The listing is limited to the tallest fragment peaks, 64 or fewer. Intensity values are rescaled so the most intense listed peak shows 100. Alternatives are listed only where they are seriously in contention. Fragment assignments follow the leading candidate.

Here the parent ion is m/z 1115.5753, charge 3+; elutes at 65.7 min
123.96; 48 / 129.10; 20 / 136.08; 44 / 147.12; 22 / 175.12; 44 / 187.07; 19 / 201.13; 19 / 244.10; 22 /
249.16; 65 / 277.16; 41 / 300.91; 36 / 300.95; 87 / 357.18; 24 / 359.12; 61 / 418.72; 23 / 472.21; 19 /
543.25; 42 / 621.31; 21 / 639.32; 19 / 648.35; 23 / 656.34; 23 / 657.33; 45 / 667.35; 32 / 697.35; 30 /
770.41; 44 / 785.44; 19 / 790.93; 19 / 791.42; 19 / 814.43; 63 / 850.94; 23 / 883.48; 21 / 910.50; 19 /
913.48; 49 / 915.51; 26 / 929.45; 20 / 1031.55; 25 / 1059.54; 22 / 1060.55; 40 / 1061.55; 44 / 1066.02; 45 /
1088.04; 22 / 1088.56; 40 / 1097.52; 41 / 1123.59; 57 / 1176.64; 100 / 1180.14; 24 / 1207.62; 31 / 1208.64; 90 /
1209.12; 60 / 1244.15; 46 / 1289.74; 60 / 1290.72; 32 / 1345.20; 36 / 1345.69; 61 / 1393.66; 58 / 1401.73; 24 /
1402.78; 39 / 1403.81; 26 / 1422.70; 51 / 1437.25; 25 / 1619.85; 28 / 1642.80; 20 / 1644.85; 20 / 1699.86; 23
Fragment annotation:
m/z 147.12: y1
m/z 648.35: y6
m/z 1393.66: y12
m/z 697.35: y12²⁺
m/z 1619.85: y14
m/z 1059.54: y19²⁺
m/z 1088.04: y20²⁺
m/z 1123.59: y21²⁺
m/z 1180.14: y22²⁺
m/z 1208.64: y23²⁺
m/z 1244.15: y24²⁺
m/z 1345.20: y25²⁺
m/z 1401.73: y26²⁺
m/z 1437.25: y27²⁺
m/z 187.07: b2
m/z 244.10: b3
m/z 359.12: b4
m/z 472.21: b5
m/z 543.25: b6
m/z 656.34: b7
m/z 929.45: b9
m/z 129.10: y1-H2O
m/z 201.13: y2-NH3
m/z 1209.12: b24-H2O²⁺
m/z 357.18: internal AGDI
Top hit: DAGDIALW[+15.9949]AGIAGGAEQIIIPEKEFDMAEVAK
Certainty: probable
Alternative assignments: none close
Mods: oxidation on W8
Formula: C149H234N36O49S
Theoretical neutral mass: 3343.6646 Da
Precursor mass error: +11.8 ppm
Share of listed intensity explained: 36%
Backbone bonds with an ion: 16 of 31
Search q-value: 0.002
Source protein: ATP-dependent 6-phosphofructokinase (pfkA, A0AAW9JY02)
Position in protein: 172-203
Species: Carnobacterium maltaromaticum

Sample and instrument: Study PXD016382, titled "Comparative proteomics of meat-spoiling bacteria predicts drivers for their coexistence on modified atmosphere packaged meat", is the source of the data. The digesting enzyme was trypsin. Spectra were acquired by HCD fragmentation; the instrument was Q Exactive HF-X.